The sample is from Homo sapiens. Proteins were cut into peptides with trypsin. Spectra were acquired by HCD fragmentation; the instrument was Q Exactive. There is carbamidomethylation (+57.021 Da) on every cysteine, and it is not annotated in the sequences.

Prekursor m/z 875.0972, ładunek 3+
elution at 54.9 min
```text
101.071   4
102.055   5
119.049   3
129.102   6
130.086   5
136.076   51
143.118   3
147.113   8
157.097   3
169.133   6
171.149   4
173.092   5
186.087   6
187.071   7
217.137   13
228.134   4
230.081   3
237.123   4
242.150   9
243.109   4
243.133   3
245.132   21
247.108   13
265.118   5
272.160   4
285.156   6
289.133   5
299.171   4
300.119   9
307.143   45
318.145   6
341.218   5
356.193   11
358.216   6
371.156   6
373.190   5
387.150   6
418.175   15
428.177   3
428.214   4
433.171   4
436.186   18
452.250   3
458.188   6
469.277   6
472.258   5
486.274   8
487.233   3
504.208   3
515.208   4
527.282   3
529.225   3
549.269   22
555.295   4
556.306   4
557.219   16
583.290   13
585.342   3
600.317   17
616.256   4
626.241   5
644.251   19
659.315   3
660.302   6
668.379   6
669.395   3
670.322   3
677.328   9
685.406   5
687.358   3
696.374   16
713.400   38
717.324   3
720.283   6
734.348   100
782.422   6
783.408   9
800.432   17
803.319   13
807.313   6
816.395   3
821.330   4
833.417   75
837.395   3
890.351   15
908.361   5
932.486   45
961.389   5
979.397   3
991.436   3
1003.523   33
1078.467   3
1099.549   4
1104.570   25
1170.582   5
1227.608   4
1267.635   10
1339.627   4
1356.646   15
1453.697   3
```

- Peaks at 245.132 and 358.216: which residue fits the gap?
  A difference of 113.084 is observed; it matches leucine or isoleucine (L/I), residue mass 113.084.

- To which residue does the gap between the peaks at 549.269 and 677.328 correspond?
  The residue matching the gap of 128.059 is glutamine (Q), residue mass 128.059.

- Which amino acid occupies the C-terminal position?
  It is lysine (K).

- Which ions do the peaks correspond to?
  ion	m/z
y1 +K	147.113
y2 +C	307.143
y3 +E	436.186
y4 +L	549.269
y5 +Q	677.328
y6 +G	734.348
y7 +V	833.417
y8 +V	932.486
y9 +A	1003.523
y10 +T	1104.570
y11 +Y	1267.635
y13 +GE	1453.697
y23+++	837.395
b2 +LM	245.132
b3 +L	358.216
b4 +Q	486.274
b5 +N	600.317
b6 +I	713.400
b7 +S	800.432
b10 +PSD	1099.549
b11 +A	1170.582
b12 +G	1227.608
b13 +E	1356.646
y1-H2O	129.102
y1-NH3	130.086
y2-H2O	289.133
y3-H2O	418.175
y5-H2O	659.315
y5-NH3	660.302
y6-NH3	717.324
y7-NH3	816.395
b5-NH3	583.290
b6-NH3	696.374
b7-H2O	782.422
b7-NH3	783.408
b13-NH3	1339.627
a2	217.137
a6	685.406
internal VG	157.097
internal TA	173.092
internal GQ	186.087
internal DA	187.071
internal NI	228.134
internal YT-CO	237.123
internal LQ	242.150
internal QN	243.109
internal LE	243.133
internal YT-H2O	247.108
internal YT	265.118
internal TAV	272.160
internal VGQ	285.156
internal GQL	299.171
internal PSD	300.119
internal LQN	356.193
internal PSDA	371.156
internal MLQ	373.190
internal SPSD	387.150
internal PSDAG	428.177
internal GQLE	428.214
internal LQNI	469.277
internal MLQN	487.233
internal PSDAGE	557.219
imm. Q	101.071
imm. E	102.055
imm. Y	136.076

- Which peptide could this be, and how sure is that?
  LMLQNISPSDAGEYTAVVGQLECK
Est. probability: 99%
Other possibilities: none found